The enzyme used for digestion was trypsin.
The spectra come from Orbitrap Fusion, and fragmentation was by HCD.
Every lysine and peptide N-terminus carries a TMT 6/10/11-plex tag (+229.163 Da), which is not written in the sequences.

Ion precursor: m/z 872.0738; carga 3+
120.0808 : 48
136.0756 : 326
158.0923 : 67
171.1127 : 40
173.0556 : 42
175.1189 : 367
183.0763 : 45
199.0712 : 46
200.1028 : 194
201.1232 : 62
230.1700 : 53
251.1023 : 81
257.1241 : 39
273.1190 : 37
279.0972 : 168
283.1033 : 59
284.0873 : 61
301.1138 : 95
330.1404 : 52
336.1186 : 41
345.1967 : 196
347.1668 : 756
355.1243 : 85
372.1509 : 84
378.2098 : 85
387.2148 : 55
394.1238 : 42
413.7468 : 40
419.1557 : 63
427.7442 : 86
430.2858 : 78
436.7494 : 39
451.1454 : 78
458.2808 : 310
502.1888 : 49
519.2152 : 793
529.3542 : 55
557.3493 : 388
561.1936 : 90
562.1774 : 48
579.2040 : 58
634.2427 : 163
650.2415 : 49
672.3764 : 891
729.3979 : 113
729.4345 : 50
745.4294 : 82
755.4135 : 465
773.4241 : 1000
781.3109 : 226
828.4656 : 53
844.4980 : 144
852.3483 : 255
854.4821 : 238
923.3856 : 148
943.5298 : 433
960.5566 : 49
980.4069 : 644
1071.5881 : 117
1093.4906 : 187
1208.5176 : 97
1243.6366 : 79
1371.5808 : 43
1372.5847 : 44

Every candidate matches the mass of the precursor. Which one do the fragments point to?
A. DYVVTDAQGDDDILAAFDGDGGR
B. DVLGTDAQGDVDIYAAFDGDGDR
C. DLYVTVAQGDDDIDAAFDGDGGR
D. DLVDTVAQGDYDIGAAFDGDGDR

Choice D (DLVDTVAQGDYDIGAAFDGDGDR).

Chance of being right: 0.99
Matched peaks:
ion	m/z
imm. F	120.0808
imm. Y	136.0756
y1-NH3	158.0923
int(VA)	171.1127
int(GD)	173.0556
y1	175.1189
int(AQ)	200.1028
int(TV)	201.1232
tag ion	230.1700
int(DY-CO)	251.1023
int(AQG)	257.1241
y2-NH3	273.1190
int(DY)	279.0972
int(QGD)	301.1138
y3-NH3	330.1404
int(GDY)	336.1186
b1	345.1967
y3	347.1668
int(AQGD)	372.1509
int(DYD)	394.1238
a2	430.2858
int(GDYD)	451.1454
b2	458.2808
y5-NH3	502.1888
y5	519.2152
a3	529.3542
b3	557.3493
y6	634.2427
b4	672.3764
a5	745.4294
b5-H2O	755.4135
b5	773.4241
y7	781.3109
y8	852.3483
b6-H2O	854.4821
y9	923.3856
b7	943.5298
y10	980.4069
b8	1071.5881
y11	1093.4906
y12	1208.5176
b10	1243.6366
y13	1371.5808
y13 M+1	1372.5847